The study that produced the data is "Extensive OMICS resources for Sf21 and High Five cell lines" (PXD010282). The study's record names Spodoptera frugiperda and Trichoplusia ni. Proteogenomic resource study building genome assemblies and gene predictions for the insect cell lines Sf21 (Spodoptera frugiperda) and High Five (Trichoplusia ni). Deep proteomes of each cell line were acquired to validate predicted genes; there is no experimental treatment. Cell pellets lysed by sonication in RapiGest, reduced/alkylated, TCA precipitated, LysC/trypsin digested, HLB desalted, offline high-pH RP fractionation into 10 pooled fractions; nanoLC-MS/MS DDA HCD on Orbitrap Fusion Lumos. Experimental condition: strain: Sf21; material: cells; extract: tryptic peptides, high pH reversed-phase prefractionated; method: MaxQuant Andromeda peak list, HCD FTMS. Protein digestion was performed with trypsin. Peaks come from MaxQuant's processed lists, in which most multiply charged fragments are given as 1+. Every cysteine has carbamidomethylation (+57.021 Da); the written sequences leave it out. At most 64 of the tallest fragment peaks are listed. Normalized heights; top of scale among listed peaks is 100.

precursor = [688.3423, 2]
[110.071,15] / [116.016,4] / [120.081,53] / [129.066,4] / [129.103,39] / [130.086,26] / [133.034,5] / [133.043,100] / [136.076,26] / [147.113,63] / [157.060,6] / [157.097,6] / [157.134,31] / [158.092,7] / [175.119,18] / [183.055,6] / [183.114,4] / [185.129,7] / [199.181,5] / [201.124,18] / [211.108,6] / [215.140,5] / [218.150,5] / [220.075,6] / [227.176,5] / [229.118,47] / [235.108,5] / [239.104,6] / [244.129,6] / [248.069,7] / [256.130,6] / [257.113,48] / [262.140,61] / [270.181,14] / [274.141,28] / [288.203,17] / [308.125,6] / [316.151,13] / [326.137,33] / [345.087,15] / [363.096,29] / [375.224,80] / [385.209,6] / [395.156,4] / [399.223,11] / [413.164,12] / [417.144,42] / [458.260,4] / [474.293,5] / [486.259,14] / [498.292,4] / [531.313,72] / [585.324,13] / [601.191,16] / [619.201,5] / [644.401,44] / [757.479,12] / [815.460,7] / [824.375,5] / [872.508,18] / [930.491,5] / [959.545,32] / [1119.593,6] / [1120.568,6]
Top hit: [Formyl]-DICSDILGVLDK (90%)
Modifications: formylation on the N-terminus
Calculated mass: 1374.6701 Da
Mass error: -0.0 ppm
Explained intensity: 68%
Backbone bonds with an ion: 10 of 11
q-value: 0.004
Precursor neutral mass: 1374.670 Da
Order not shown by the fragments: D1-I2
Fragment ions:
m/z 147.113: y1
m/z 262.140: y2
m/z 375.224: y3
m/z 474.293: y4
m/z 531.313: y5
m/z 644.401: y6
m/z 757.479: y7
m/z 872.508: y8
m/z 959.545: y9
m/z 257.113: b2
m/z 417.144: b3
m/z 619.201: b5
m/z 129.103: y1-18
m/z 130.086: y1-17
m/z 244.129: y2-18
m/z 239.104: b2-18
m/z 601.191: b5-18
m/z 229.118: a2
m/z 157.097: internal GV
m/z 199.181: internal IL-28
m/z 220.075: internal CS-28
m/z 227.176: internal IL
m/z 248.069: internal CS
m/z 270.181: internal LGV
m/z 316.151: internal SDI
m/z 345.087: internal CSD-18
m/z 363.096: internal CSD
m/z 385.209: internal GVLD
m/z 399.223: internal DILG
m/z 133.043: immonium C(cam)